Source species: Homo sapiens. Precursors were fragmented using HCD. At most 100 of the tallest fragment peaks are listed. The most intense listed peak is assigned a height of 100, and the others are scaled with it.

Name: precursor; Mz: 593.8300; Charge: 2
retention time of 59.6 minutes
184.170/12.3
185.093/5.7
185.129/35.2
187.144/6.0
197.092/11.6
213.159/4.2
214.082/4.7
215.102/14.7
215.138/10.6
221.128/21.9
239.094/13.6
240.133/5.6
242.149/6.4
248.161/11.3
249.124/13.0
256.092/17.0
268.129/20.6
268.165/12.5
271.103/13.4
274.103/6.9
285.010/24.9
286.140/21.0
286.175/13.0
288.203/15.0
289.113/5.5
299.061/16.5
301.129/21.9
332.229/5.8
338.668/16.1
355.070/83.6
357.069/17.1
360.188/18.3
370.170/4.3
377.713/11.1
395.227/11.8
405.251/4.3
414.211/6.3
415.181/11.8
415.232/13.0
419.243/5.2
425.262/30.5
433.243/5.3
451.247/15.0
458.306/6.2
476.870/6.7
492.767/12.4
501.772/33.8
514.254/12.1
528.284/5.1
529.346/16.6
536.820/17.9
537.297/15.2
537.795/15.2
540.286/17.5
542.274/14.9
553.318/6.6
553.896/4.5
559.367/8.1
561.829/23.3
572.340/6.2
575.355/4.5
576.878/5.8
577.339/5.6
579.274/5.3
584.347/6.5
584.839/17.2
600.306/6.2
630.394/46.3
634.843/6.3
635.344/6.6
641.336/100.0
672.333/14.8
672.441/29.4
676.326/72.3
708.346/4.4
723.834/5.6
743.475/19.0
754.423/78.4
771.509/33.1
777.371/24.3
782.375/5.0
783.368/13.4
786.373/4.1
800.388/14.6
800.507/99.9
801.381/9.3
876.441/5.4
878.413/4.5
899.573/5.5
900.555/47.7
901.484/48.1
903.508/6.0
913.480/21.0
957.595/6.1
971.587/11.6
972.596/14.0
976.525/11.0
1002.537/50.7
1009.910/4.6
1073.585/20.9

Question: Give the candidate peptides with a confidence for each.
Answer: IATFITDHIR [probable]

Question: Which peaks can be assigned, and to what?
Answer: 288.20 (y2), 425.26 (y3), 540.29 (y4), 641.34 (y5), 754.42 (y6), 377.71 (y6^2+), 901.48 (y7), 451.25 (y7^2+), 1002.54 (y8), 501.77 (y8^2+), 185.13 (b2), 286.18 (b3), 433.24 (b4), 492.77 (y8-18^2+), 528.28 (y9-18^2+), 268.17 (b3-18), 415.23 (b4-18), 405.25 (a4)